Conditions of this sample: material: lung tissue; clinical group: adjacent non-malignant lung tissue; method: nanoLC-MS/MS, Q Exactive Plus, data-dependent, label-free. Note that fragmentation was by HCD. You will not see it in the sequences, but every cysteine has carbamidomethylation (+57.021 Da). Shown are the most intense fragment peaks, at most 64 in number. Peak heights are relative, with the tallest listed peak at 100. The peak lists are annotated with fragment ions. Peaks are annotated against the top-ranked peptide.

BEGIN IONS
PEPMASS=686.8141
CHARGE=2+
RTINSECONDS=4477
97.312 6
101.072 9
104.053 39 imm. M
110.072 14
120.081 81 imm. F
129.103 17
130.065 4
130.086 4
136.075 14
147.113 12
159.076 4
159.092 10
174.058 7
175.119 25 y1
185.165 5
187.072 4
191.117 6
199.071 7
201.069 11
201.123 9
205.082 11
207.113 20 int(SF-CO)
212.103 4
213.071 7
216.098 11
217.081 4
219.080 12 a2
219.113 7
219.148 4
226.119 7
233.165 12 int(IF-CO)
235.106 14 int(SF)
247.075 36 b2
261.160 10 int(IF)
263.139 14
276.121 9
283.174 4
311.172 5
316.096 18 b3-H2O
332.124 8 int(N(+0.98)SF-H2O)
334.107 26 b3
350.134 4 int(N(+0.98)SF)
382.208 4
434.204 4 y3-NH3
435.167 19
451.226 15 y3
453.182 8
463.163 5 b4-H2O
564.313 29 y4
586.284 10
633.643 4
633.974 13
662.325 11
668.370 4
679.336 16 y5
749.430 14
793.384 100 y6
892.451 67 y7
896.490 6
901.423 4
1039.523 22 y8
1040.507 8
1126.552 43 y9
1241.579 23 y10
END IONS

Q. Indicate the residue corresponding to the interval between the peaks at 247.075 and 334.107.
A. Subtraction gives 87.032, which matches the residue mass of serine (S) (87.032).

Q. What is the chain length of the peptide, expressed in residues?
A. 11 residues.

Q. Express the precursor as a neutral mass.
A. It comes to 1371.614 Da, via (m/z − 1.00728) × 2.

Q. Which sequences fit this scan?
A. MN(+0.98)SFVNDIFER
Conf.: very high

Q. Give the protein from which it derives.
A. Histone H2B type 3-B (H2BC26, Q8N257), residues 63 to 73; number of other genes with the same peptide: 13.

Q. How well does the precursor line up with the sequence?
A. The theoretical value, m/z 686.8137, yields a relative error of +0.5 ppm.

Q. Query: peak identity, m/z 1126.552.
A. m/z 1126.552 = y9; the last 9 residues (SFVNDIFER), charge 1+.

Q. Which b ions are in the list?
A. b2 and b3.